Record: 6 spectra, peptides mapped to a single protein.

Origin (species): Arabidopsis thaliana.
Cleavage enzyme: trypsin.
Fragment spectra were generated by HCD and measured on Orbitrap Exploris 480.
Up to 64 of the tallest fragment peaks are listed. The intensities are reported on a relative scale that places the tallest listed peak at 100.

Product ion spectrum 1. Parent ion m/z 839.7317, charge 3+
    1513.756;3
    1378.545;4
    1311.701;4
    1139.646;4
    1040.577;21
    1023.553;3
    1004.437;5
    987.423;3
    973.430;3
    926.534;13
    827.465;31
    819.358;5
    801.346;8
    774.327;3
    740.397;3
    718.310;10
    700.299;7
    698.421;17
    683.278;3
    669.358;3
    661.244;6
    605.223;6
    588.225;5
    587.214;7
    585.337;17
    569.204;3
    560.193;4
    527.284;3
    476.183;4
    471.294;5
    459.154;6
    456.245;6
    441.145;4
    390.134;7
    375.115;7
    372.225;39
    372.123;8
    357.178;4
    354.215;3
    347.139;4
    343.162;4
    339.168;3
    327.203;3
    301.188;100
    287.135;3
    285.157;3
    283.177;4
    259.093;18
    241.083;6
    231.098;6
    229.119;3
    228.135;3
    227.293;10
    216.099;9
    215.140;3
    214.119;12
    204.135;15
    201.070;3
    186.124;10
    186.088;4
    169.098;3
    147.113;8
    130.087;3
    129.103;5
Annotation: 147.113 = y1 | 204.135 = y2 | 301.188 = y3 | 372.225 = y4 | 471.294 = y5 | 585.337 = y6 | 698.421 = y7 | 827.465 = y8 | 926.534 = y9 | 1040.577 = y10 | 1139.646 = y11 | 1311.701 = y13 | 1513.756 = y15 | 259.093 = b2 | 390.134 = b3 | 605.223 = b5 | 718.310 = b6 | 819.358 = b7 | 1004.437 = b9 | 1378.545 = b13 | 129.103 = y1-H2O | 130.087 = y1-NH3 | 186.124 = y2-H2O | 283.177 = y3-H2O | 354.215 = y4-H2O | 1023.553 = y10-NH3 | 241.083 = b2-H2O | 372.123 = b3-H2O | 459.154 = b4-H2O | 587.214 = b5-H2O | 700.299 = b6-H2O | 801.346 = b7-H2O | 231.098 = a2 | 169.098 = AP internal | 186.088 = GQ internal | 214.119 = VN internal | 215.140 = LT internal | 216.099 = SQ internal | 228.135 = IN internal | 229.119 = VE internal | 285.157 = NVA internal | 287.135 = TGQ internal | 327.203 = INV internal | 339.168 = EIN-H2O internal | 343.162 = NVE internal | 347.139 = MSQ internal | 357.178 = EIN internal | 375.115 = N[Deamidated]SGD internal | 456.245 = NVEI internal | 476.183 = EMSQ internal
Rank 1: EEMSQLTGQN[Deamidated]SGDVNVEINVAPGK (95%)

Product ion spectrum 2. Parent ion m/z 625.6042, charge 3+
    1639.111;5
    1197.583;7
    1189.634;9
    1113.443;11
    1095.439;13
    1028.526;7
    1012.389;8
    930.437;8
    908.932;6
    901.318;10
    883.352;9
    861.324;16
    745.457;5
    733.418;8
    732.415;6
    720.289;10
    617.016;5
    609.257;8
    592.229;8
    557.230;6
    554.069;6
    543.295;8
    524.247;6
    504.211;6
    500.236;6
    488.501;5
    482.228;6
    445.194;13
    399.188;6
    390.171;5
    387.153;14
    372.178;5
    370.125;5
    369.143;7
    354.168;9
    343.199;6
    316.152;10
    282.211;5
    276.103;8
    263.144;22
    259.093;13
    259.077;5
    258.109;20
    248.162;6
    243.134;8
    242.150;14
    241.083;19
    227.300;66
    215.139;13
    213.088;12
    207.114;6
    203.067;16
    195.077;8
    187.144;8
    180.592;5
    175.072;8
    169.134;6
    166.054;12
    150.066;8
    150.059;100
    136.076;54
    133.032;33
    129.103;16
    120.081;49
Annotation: 150.059 = y1 | 263.144 = y2 | 203.067 = b2 | 316.152 = b3 | 445.194 = b4 | 592.229 = b5 | 720.289 = b6 | 883.352 = b7 | 1012.389 = b8 | 1113.443 = b9 | 1095.439 = b9-H2O | 175.072 = a2 | 343.199 = TLQ internal | 354.168 = EEL-H2O internal | 369.143 = QEE-H2O internal | 372.178 = EEL internal | 387.153 = QEE internal | 390.171 = LEM[Oxidation] internal | 500.236 = LQEE internal | 136.076 = Y immonium
Rank 1: SDLEM[Oxidation]QYETLQEELM (99%)

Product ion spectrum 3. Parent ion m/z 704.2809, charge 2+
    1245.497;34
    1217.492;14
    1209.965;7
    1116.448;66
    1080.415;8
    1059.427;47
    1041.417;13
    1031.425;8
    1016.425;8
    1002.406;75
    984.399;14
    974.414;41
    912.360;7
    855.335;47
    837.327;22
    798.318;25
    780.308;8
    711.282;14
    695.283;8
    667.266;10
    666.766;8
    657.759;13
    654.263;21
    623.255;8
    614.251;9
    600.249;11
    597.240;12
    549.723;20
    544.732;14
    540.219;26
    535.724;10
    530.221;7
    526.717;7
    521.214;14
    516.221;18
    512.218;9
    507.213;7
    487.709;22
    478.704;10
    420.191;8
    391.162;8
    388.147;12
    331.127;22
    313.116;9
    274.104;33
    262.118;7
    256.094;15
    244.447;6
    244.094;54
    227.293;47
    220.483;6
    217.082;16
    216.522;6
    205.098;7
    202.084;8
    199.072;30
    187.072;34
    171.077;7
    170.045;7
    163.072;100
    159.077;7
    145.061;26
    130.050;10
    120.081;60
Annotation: 163.072 = y2 | 202.084 = b3 | 540.219 = b7 | 597.240 = b8 | 654.263 = b9 | 711.282 = b10 | 798.318 = b11 | 855.335 = b12 | 1002.406 = b13 | 1059.427 = b14 | 530.221 = b14(2+) | 1116.448 = b15 | 1245.497 = b16 | 623.255 = b16(2+) | 666.766 = b17(2+) | 145.061 = y2-H2O | 274.104 = y3-H2O | 331.127 = y4-H2O | 388.147 = y5-H2O | 780.308 = b11-H2O | 837.327 = b12-H2O | 984.399 = b13-H2O | 1041.417 = b14-H2O | 521.214 = b14-H2O(2+) | 549.723 = b15-H2O(2+) | 614.251 = b16-H2O(2+) | 657.759 = b17-H2O(2+) | 974.414 = a13 | 1217.492 = a16 | 695.283 = parent-H2O(2+) | 159.077 = GE-CO internal | 187.072 = GE internal | 199.072 = ES-H2O internal | 205.098 = GF internal | 217.082 = ES internal | 244.094 = GGE internal | 262.118 = GFG internal | 391.162 = FGGE internal | 120.081 = F immonium | 667.266 = b17(2+) M+1
Rank 1: GGSGGSHGGGSGFGGESG (99%)

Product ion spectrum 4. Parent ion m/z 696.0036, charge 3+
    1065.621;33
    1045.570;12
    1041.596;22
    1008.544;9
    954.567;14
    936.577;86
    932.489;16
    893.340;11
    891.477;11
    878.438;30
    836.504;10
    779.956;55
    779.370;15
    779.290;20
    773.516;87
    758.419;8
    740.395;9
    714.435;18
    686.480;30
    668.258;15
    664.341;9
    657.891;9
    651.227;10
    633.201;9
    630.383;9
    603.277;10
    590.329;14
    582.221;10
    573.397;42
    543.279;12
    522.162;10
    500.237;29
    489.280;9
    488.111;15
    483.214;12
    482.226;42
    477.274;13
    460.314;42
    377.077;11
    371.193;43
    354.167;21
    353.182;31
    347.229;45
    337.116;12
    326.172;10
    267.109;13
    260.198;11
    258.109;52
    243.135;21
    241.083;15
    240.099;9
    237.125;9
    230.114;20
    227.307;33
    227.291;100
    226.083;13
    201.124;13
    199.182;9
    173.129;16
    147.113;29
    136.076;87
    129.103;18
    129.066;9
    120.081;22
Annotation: 147.113 = y1 | 260.198 = y2 | 347.229 = y3 | 460.314 = y4 | 573.397 = y5 | 686.480 = y6 | 773.516 = y7 | 936.577 = y8 | 1065.621 = y9 | 258.109 = b2 | 371.193 = b3 | 500.237 = b4 | 651.227 = b5 | 779.290 = b6 | 893.340 = b7 | 129.103 = y1-H2O | 240.099 = b2-H2O | 241.083 = b2-NH3 | 353.182 = b3-H2O | 354.167 = b3-NH3 | 482.226 = b4-H2O | 483.214 = b4-NH3 | 230.114 = a2 | 173.129 = SL-CO internal | 201.124 = SL internal | 243.135 = EI internal | 477.274 = YSLL internal | 522.162 = C[Trioxidation]QNQ internal | 136.076 = Y immonium
Rank 1: QEIEC[Trioxidation]QNQEYSLLLSIK (90%)

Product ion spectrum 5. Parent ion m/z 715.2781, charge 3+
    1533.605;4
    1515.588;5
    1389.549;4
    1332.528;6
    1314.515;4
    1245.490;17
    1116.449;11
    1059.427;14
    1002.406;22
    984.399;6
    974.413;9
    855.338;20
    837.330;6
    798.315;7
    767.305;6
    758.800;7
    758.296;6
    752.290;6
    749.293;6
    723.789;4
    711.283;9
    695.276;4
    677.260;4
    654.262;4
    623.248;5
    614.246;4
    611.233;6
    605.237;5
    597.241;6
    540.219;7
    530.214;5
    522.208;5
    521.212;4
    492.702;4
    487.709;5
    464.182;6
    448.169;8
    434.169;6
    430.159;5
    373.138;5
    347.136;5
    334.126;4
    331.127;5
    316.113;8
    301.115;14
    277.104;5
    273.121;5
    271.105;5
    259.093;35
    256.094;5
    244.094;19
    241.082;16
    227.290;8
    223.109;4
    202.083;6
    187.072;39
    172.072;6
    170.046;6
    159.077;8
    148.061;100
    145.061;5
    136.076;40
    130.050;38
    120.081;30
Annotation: 148.061 = y1 | 277.104 = y2 | 334.126 = y3 | 448.169 = y5 | 611.233 = y6 | 202.083 = b3 | 540.219 = b7 | 597.241 = b8 | 654.262 = b9 | 711.283 = b10 | 798.315 = b11 | 855.338 = b12 | 1002.406 = b13 | 1059.427 = b14 | 530.214 = b14(2+) | 1116.449 = b15 | 1245.490 = b16 | 623.248 = b16(2+) | 1332.528 = b17 | 1389.549 = b18 | 695.276 = b18(2+) | 723.789 = b19(2+) | 1533.605 = b20 | 767.305 = b20(2+) | 130.050 = y1-H2O | 259.093 = y2-H2O | 316.113 = y3-H2O | 373.138 = y4-H2O | 430.159 = y5-H2O | 522.208 = b7-H2O | 347.136 = b10-H2O(2+) | 837.330 = b12-H2O | 984.399 = b13-H2O | 492.702 = b13-H2O(2+) | 521.212 = b14-H2O(2+) | 614.246 = b16-H2O(2+) | 1314.515 = b17-H2O | 1515.588 = b20-H2O | 758.296 = b20-H2O(2+) | 974.413 = a13 | 145.061 = GS internal | 159.077 = GE-CO internal | 172.072 = GGG internal | 187.072 = GE internal | 244.094 = GGE internal | 301.115 = GGGE internal | 331.127 = GGES internal | 120.081 = F immonium | 136.076 = Y immonium | 758.800 = b20-H2O(2+) M+1
Rank 1: GGSGGSHGGGSGFGGESGGSYGGGEE (99%)

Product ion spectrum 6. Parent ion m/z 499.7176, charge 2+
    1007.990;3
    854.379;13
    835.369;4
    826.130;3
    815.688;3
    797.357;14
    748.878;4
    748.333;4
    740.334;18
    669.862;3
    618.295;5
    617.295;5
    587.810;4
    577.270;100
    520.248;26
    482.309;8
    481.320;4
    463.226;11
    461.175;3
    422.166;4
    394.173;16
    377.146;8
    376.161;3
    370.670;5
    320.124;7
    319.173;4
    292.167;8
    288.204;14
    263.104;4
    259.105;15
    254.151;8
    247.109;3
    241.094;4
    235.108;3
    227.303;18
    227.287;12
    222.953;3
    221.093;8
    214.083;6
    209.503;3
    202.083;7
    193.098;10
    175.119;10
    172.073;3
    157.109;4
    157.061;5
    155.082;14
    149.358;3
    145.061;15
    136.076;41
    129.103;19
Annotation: 175.119 = y1 | 319.173 = y3 | 463.226 = y5 | 520.248 = y6 | 577.270 = y7 | 740.334 = y8 | 370.670 = y8(2+) | 797.357 = y9 | 854.379 = y10 | 145.061 = b2 | 202.083 = b3 | 259.105 = b4 | 422.166 = b5 | 157.109 = y1-H2O | 241.094 = b4-H2O | 461.175 = b6-H2O | 394.173 = a5 | 172.073 = GGG internal | 193.098 = GY-CO internal | 221.093 = GY internal | 136.076 = Y immonium
Rank 1: SGGGYGGGSGSR (99%)

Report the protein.
Keratin, type I cytoskeletal 9 (KRT9, P35527, Homo sapiens).

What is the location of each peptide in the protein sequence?
SDLEMQYETLQEELM (272-286), EEMSQLTGQNSGDVNVEINVAPGK (294-317), QEIECQNQEYSLLLSIK (428-444), SGGGYGGGSGSR (502-513), GGSGGSHGGGSGFGGESG (580-597), GGSGGSHGGGSGFGGESGGSYGGGEE (580-605).

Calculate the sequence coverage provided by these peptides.
Out of 623 residues, 94; that is 15%.